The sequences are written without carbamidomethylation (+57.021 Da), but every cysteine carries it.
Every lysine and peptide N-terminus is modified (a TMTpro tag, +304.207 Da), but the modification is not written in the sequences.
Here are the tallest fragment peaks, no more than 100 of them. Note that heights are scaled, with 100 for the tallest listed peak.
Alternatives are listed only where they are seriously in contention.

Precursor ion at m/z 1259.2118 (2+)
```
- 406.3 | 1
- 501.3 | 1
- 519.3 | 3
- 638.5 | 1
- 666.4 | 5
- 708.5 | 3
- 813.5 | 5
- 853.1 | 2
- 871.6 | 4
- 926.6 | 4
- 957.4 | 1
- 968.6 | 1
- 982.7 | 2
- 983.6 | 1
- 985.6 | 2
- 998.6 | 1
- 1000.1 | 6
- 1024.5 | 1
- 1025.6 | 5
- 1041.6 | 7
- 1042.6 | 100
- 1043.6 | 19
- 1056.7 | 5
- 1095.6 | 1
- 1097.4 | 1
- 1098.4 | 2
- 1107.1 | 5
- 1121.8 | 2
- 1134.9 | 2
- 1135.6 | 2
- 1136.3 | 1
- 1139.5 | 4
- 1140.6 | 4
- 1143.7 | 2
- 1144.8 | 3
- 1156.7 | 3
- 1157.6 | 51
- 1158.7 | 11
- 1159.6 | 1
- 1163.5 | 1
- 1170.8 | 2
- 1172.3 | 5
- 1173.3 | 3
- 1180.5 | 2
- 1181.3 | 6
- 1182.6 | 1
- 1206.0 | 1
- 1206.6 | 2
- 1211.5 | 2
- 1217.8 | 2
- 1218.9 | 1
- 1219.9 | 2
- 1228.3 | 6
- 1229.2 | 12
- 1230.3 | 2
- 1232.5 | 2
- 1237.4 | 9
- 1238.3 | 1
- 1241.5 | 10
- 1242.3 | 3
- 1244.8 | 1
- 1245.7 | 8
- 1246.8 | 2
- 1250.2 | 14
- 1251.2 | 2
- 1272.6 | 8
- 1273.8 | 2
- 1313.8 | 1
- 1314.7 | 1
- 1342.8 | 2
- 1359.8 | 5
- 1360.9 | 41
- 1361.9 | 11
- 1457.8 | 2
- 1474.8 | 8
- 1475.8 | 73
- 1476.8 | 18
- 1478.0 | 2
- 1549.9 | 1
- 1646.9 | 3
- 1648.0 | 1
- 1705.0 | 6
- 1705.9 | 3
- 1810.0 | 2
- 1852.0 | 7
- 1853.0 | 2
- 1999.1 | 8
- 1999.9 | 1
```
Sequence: TIFFKDDGNYKTR, 99%
PTMs: only the fixed ones; Molecular formula: C97[13C]21H184N22[15N]6O31; Theoretical neutral mass: 2516.4209 Da; Error: -4.7 ppm; Bonds covered: 12 of 12; Protein match: Green fluorescent protein (GFP, P42212); Location: 97-109; Order not fixed by the main ion series: none
Peak labels: 519.3 = b2, 666.4 = b3, 708.5 = y3, 813.5 = b4, 853.1 = y9^2+, 871.6 = y4, 926.6 = y10^2+, 985.6 = y5, 1000.1 = y11^2+, 1025.6 = y6-NH3, 1042.6 = y6, 1043.6 = y6 isotope, 1056.7 = y12^2+, 1121.8 = b11^2+, 1140.6 = y7-NH3, 1157.6 = y7, 1158.7 = y7 isotope, 1172.3 = b12^2+, 1217.8 = a5, 1245.7 = b5, 1246.8 = b5 isotope, 1250.2 = parent-H2O^2+, 1272.6 = y8, 1273.8 = y8 isotope, 1360.9 = b6, 1361.9 = b6 isotope, 1457.8 = b7-H2O, 1475.8 = b7, 1476.8 = b7 isotope, 1646.9 = b9, 1648.0 = b9 isotope, 1705.0 = y9, 1705.9 = y9 isotope, 1810.0 = b10, 1852.0 = y10, 1853.0 = y10 isotope, 1999.1 = y11

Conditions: Source organism: Homo sapiens. Sample details: strain: HEK293A; material: cells; extract: streptavidin pulldown of biotinylated proteins; multiplexed conditions: Galphaq(Q209L)-TurboID, Galphaq(wild type)-TurboID, TurboID-CaaX control. Digestion was done with trypsin. Spectra were recorded on Orbitrap Fusion using CID fragmentation. The fragment scans are low resolution (about ±0.5 m/z).